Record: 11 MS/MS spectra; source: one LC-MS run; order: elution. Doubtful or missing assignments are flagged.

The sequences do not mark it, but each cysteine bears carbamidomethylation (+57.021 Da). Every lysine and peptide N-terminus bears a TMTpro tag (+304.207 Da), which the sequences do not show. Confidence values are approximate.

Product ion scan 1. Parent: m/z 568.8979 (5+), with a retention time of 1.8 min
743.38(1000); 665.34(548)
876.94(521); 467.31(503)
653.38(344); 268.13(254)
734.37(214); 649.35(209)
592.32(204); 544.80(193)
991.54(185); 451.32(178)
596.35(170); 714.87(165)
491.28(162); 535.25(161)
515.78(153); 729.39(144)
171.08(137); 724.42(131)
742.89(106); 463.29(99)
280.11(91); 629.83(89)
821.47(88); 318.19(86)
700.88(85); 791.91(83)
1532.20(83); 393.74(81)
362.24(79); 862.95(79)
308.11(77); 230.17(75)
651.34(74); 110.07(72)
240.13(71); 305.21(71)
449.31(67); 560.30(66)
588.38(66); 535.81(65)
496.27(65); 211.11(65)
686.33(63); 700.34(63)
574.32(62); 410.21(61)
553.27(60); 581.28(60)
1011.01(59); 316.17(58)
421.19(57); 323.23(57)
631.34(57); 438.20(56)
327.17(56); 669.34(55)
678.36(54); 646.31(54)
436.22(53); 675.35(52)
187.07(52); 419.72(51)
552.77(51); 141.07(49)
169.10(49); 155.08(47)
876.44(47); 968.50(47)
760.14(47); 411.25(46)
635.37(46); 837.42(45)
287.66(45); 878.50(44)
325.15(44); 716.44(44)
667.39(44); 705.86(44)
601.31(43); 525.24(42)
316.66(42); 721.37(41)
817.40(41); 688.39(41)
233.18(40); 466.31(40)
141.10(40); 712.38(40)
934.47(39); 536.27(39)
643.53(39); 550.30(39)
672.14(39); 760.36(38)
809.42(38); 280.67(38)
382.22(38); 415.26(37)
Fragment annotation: none
Proposed peptides: not identified

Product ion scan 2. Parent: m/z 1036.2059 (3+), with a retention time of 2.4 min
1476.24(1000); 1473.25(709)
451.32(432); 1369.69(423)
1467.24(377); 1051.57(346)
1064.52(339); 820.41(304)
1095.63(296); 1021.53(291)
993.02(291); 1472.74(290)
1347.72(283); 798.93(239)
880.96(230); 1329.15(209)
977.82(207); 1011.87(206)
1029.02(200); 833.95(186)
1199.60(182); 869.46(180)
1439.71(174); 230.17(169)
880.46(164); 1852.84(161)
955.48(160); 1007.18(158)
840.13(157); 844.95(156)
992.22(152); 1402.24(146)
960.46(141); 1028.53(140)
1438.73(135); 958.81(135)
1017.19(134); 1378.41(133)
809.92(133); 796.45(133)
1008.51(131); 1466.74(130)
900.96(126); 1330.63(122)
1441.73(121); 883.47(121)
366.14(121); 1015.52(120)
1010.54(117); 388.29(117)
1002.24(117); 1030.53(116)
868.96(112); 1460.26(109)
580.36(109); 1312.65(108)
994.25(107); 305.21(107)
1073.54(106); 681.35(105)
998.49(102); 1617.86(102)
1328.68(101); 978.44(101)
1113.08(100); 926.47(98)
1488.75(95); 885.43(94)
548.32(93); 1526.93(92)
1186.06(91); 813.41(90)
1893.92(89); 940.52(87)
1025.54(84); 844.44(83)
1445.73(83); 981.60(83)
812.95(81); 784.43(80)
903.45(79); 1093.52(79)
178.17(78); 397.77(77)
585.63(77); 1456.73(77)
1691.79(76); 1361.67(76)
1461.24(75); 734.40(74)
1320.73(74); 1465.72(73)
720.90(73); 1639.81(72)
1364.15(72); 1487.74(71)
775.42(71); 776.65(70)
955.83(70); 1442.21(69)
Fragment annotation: none
Proposed peptides: no reliable match

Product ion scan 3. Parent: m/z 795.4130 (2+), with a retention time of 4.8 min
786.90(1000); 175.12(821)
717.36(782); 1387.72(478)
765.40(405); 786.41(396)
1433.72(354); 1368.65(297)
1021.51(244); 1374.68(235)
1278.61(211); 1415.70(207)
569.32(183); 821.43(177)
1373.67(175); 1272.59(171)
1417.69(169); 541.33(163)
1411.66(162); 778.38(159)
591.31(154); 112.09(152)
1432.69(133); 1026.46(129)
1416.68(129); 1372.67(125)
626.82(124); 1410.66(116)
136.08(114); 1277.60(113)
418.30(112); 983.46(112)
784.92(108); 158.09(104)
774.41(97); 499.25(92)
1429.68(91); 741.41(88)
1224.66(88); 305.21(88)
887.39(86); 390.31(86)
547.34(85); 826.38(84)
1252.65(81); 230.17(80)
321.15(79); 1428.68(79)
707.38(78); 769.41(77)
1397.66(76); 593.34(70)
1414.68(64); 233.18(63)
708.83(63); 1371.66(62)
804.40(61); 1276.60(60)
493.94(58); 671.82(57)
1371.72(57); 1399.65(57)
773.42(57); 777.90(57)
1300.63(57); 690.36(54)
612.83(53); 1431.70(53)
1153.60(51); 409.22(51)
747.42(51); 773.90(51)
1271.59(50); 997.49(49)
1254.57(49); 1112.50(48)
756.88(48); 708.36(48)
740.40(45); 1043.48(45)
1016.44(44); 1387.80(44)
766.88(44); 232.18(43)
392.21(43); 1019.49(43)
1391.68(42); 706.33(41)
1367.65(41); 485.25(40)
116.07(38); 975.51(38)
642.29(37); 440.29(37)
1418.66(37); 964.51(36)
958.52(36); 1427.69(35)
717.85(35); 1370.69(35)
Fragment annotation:
ion	m/z
Imm-R-NH3	112.09
Imm-Y	136.08
y1-NH3	158.09
y1	175.12
whole tag	305.21
y2-NH3	321.15
a1	390.31
y3	409.22
b1	418.30
a2	541.33
b2	569.32
y5	593.34
y6-NH3	690.36
y6	707.38
a4	741.41
b4	769.41
precursor-H2O²⁺	786.41
precursor-NH3²⁺	786.90
y7-NH3	804.40
y7	821.43
b6	997.49
y9	1021.51
a9	1224.66
b9	1252.65
a10	1387.72
b10	1415.70
Proposed peptides: {"LEAENNLAAYR with a sodium ion in place of a proton (+21.982 Da); the site is not settled": 0.90}

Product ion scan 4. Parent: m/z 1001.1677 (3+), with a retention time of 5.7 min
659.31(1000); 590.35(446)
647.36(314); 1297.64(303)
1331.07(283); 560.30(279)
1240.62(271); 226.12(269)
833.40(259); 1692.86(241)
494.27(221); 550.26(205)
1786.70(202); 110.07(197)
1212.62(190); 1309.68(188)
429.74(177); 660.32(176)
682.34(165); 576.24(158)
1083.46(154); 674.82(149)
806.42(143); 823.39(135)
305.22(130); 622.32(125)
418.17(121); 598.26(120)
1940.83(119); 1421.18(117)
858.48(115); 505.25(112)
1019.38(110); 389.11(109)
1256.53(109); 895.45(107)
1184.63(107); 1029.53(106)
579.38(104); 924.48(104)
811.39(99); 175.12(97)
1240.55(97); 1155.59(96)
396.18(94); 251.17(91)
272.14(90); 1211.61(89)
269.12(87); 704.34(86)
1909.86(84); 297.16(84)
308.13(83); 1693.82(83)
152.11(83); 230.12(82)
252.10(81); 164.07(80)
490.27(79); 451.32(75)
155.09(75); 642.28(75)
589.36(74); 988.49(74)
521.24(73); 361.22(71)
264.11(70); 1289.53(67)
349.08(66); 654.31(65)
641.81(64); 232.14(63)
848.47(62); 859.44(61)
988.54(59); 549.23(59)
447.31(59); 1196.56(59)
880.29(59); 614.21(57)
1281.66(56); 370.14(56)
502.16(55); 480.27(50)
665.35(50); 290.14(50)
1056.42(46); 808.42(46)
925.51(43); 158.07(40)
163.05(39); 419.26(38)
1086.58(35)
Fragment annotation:
ion	m/z
y1	175.12
y2	232.14
int. GPN	269.12
int. P(ox)GPQ	396.18
int. P(ox)GPQGP	550.26
b3	590.35
y6-NH3	642.28
b4	647.36
y6	659.31
y8	859.44
y18²⁺	895.45
y10	1029.53
b9	1155.59
b10	1212.62
y12	1240.62
y13	1297.64
b11	1309.68
y17	1692.86
Proposed peptides: {"GDIGP(ox)P(ox)GPQGPP(ox)GPQGPNGLSIP(ox)GEQGR": 0.15, "GDIGPP(ox)GP(ox)QGPP(ox)GPQGPNGLSIP(ox)GEQGR": 0.15}
The fragments leave the site open.

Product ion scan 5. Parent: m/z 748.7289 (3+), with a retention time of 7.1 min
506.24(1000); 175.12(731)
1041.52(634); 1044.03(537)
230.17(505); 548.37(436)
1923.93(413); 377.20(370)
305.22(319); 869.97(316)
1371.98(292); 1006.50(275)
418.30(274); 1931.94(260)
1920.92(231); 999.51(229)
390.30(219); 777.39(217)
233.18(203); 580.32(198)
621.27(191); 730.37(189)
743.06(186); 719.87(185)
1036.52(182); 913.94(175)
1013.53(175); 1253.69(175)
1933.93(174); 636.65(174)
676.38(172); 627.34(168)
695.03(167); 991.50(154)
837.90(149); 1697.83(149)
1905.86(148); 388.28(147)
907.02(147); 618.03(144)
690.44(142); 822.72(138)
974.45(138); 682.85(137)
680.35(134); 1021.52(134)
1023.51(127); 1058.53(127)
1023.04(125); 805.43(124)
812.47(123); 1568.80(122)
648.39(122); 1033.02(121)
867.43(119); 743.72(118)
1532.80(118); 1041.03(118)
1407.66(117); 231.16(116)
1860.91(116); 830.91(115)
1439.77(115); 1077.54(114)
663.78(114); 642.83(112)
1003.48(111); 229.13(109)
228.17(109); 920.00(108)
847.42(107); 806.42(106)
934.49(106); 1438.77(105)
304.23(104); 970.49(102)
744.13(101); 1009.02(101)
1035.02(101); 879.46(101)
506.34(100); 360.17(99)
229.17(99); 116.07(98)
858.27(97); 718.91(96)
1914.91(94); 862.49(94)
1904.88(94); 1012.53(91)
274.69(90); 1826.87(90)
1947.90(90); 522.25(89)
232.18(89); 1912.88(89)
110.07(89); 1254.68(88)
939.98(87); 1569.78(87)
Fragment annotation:
ion	m/z
y1	175.12
y2-NH3	229.13
whole tag	305.22
y3-NH3	360.17
y3	377.20
a1	390.30
b1	418.30
y4	506.24
y5	621.27
y8²⁺	627.34
a3	648.39
b3	676.38
y9-H2O²⁺	682.85
precursor-NH3³⁺	743.06
b4	805.43
b9²⁺	812.47
b10²⁺	869.97
y13²⁺	913.94
b11²⁺	934.49
b6-NH3	974.45
b6	991.50
y8	1253.69
y10	1439.77
y11	1568.80
y12	1697.83
y13	1826.87
Proposed peptides: {"LEEEGQ(deam)SLKDEMAR": 0.90}
Cleavages seen: 9 of 13

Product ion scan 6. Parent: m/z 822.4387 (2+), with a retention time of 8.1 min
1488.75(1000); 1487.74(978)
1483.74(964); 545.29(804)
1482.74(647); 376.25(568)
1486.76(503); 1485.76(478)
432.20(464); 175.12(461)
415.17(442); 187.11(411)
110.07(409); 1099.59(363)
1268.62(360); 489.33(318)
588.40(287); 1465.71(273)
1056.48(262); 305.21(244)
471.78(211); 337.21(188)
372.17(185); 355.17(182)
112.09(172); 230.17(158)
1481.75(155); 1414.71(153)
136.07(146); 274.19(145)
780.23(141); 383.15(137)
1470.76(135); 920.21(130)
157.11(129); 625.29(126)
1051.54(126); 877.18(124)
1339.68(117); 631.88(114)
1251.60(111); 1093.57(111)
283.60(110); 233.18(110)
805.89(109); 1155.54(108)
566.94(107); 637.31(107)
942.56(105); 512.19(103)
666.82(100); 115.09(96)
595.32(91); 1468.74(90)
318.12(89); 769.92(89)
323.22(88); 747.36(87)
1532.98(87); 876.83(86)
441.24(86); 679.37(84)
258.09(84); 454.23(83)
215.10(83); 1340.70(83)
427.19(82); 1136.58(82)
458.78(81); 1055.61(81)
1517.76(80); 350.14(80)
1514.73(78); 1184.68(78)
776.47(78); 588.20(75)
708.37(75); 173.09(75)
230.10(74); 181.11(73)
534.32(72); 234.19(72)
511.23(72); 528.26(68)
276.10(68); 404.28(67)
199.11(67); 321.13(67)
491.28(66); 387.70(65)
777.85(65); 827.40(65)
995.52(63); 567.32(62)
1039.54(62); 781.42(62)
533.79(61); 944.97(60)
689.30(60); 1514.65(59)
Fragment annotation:
ion	m/z
Imm-R-NH3	112.09
y1-H2O	157.11
y1	175.12
whole tag	305.21
y2-NH3	318.12
b1	376.25
int. VGD(-h2o)E	383.15
y3-NH3	415.17
y3	432.20
b2	489.33
y4-NH3	528.26
y4	545.29
b3	588.40
y9	1056.48
b8	1099.59
y10	1155.54
y11-NH3	1251.60
y11	1268.62
Proposed peptides: {"ALVGD(-h2o)EVELPCR": 0.40, "ALVGDEVE(-h2o)LPCR": 0.25, "ALVGDE(-h2o)VELPCR": 0.25}
The fragments leave the site open.

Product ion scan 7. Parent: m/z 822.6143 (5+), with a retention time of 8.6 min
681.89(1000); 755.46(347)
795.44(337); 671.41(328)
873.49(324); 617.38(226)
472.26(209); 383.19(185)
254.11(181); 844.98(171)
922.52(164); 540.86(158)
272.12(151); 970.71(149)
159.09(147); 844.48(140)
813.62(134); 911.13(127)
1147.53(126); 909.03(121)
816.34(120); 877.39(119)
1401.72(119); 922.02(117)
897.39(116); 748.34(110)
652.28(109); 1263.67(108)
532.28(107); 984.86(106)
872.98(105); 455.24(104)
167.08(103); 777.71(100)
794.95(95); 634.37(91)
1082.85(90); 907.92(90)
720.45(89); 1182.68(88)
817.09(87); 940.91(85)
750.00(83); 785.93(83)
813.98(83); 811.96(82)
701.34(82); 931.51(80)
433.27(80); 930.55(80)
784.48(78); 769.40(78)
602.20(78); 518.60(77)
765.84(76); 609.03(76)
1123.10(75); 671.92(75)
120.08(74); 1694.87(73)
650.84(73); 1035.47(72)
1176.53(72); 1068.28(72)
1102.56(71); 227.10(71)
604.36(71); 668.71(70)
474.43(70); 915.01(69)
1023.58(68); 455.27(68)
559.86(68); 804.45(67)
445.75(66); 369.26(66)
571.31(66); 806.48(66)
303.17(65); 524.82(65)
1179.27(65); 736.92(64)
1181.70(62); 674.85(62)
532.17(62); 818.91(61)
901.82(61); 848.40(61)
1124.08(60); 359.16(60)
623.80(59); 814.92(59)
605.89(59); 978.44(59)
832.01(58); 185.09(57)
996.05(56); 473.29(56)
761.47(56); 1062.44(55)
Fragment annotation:
ion	m/z
Imm-W	159.09
int. AAE-H2O	254.11
int. AAE	272.12
int. SPSS	359.16
int. PEVG	383.19
b7²⁺	617.38
b8²⁺	681.89
y6	748.34
b10-H2O²⁺	785.93
b10²⁺	794.95
b11²⁺	844.48
b11²⁺ iso1	844.98
b12²⁺	872.98
b12²⁺ iso1	873.49
y7	877.39
y16²⁺	897.39
b13²⁺	922.52
y17²⁺	940.91
y8	978.44
Proposed peptides: {"EAKPGAAEPEVGVPSSLSPSSPSSSWTETDVEER picked at isotope +1": 0.90}
Cleavages seen: 11 of 33

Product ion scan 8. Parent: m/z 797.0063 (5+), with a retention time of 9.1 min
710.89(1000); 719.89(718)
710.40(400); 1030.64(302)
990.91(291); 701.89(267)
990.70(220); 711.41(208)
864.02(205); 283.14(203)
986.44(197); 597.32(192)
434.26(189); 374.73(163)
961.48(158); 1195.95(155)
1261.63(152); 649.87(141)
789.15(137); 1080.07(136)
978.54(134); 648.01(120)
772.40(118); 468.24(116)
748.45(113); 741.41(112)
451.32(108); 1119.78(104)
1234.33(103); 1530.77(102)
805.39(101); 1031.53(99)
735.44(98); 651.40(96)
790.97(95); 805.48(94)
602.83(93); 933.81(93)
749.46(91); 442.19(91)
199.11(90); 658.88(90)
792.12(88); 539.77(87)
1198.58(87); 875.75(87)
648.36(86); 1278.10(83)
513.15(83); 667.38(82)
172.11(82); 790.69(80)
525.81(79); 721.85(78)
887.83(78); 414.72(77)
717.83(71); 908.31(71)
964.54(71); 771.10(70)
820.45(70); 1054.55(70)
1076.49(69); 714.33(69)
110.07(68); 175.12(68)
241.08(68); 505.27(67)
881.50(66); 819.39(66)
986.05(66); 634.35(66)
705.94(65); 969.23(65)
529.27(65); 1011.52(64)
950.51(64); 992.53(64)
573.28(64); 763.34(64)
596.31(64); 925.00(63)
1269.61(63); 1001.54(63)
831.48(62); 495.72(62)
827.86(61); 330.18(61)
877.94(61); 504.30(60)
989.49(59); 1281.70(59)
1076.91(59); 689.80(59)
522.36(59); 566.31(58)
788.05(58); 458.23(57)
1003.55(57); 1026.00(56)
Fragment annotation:
ion	m/z
y4²⁺	374.73
b1	434.26
y1	451.32
y2	522.36
y8-NH3²⁺	566.31
b2	597.32
y10-H2O²⁺	649.87
y3	651.40
y10²⁺	658.88
b3	710.40
y4	748.45
y5-H2O	831.48
a6	964.54
y6	978.54
b6	992.53
y16²⁺	1001.54
b9-H2O	1281.70
Proposed peptides: {"EYIPGQPPLSQSSDSSPTRN(deam)SEPAGLETPEAK picked at isotope +2": 0.70, "EYIPGQPPLSQ(deam)SSDSSPTRNSEPAGLETPEAK picked at isotope +2": 0.15}

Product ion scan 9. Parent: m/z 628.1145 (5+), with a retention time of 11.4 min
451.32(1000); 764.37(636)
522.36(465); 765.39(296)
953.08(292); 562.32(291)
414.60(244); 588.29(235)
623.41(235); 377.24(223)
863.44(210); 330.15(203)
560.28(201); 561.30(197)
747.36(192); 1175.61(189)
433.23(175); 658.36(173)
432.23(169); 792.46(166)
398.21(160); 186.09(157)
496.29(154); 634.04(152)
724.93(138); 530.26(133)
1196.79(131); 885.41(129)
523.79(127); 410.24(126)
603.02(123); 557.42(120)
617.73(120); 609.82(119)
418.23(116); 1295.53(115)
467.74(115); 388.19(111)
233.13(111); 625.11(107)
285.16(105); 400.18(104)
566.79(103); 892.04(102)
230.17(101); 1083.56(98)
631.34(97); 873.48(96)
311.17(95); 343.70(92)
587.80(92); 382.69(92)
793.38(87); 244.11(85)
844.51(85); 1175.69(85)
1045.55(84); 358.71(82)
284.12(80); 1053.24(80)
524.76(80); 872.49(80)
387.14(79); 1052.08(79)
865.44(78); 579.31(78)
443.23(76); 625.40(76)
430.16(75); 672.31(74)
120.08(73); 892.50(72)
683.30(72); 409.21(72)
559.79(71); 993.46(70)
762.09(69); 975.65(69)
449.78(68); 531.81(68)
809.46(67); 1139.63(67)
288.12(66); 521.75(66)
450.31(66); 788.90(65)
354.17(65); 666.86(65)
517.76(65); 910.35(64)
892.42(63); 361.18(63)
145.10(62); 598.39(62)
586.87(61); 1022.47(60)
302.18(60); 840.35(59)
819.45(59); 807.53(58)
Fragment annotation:
ion	m/z
y1	451.32
y2	522.36
b2	562.32
b4-NH3	747.36
b4	764.37
b5	863.44
Proposed peptides: {"QEDSVTELTVEDSGESLEDLMAK picked at isotope +3": 0.60}

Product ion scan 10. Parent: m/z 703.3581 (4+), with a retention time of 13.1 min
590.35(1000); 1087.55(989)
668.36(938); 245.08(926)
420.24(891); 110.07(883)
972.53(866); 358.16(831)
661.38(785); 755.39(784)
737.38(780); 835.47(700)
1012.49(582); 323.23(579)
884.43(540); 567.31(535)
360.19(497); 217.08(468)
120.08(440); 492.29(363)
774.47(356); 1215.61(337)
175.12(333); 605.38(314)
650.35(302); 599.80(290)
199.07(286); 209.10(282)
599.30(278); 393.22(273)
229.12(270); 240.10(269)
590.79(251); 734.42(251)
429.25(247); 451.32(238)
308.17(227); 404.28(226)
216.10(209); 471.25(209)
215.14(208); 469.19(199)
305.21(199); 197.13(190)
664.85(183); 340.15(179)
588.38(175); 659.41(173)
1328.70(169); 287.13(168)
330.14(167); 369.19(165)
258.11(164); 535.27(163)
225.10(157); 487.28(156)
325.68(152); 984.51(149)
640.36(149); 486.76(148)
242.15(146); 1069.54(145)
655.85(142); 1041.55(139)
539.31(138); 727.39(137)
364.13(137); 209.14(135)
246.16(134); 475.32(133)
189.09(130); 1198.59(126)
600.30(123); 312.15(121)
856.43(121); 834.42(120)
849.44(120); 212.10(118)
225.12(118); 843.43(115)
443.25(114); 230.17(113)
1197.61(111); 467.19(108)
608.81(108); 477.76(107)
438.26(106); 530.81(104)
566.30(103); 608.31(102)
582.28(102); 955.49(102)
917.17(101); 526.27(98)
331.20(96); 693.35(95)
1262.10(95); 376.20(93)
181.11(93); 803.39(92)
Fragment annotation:
ion	m/z
Imm-H	110.07
Imm-F	120.08
y1	175.12
int. TS	189.09
int. SE-H2O	199.07
int. SE	217.08
int. ID	229.12
int. EQ-H2O	240.10
int. QI	242.15
int. DE	245.08
y2	246.16
int. EQ	258.11
whole tag	305.21
int. IDE-H2O	340.15
int. IDE	358.16
y3-NH3	376.20
y3	393.22
b1	420.24
int. TEIV	443.25
int. IDEI	471.25
y8-H2O²⁺	477.76
y8²⁺	486.76
y4	492.29
y9-H2O²⁺	535.27
a2	539.31
b2	567.31
y10-H2O²⁺	599.30
y10-NH3²⁺	599.80
y5	605.38
y10²⁺	608.31
y10²⁺ iso1	608.81
a3	640.36
b3-H2O	650.35
y11-H2O²⁺	655.85
y11²⁺	664.85
b3	668.36
a4	727.39
y6	734.42
b4-H2O	737.38
b4	755.39
y14-H2O²⁺	834.42
y7	835.47
y14²⁺	843.43
a5	856.43
b5	884.43
y8-NH3	955.49
y8	972.53
b6	1012.49
y9-H2O	1069.54
y9	1087.55
y10-H2O	1197.61
y10-NH3	1198.59
y10	1215.61
y11	1328.70
Proposed peptides: {"DFTSEQIDEILQN(deam)HTEIVFAR": 0.98}
Cleavages seen: 18 of 20

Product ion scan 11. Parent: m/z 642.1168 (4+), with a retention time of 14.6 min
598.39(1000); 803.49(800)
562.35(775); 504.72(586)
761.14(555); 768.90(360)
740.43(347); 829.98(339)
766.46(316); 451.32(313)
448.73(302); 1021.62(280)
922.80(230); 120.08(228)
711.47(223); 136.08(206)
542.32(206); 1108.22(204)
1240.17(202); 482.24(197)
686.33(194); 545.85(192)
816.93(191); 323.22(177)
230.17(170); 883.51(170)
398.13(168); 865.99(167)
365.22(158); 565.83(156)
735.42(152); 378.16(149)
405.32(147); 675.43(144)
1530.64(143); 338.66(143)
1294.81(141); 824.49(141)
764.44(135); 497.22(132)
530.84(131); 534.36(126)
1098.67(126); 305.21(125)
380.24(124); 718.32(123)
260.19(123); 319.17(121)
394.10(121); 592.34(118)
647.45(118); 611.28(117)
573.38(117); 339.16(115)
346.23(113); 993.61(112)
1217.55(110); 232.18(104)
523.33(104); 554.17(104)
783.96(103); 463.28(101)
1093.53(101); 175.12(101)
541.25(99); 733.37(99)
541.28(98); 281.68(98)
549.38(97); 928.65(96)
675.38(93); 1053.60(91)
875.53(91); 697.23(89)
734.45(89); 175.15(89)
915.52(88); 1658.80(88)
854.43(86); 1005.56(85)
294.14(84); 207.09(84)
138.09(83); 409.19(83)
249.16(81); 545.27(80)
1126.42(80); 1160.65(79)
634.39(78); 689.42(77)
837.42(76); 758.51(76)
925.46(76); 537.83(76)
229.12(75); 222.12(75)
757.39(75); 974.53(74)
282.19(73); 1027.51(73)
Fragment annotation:
ion	m/z
Imm-F	120.08
Imm-Y	136.08
whole tag	305.21
int. SM(ox)Y	398.13
y1	451.32
a3	534.36
b3	562.35
y2	598.39
b4	675.43
y3	711.47
b5	803.49
Proposed peptides: {"SLGLQMPVVVQSM(ox)YIFK picked at isotope +1": 0.65, "SLGLQM(ox)PVVVQSMYIFK picked at isotope +1": 0.20, "SLGLQMP(ox)VVVQSMYIFK picked at isotope +1": 0.05}
The fragments leave the site open.

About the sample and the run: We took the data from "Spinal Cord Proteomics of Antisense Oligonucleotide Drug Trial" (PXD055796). Sample species: Homo sapiens. Sample conditions: run type: fraction series; material: spinal cord tissue; extract: high-pH reversed-phase peptide fraction; fraction: 56. Protease for the digest: trypsin. The instrument was Orbitrap Astral, and the fragmentation method was HCD.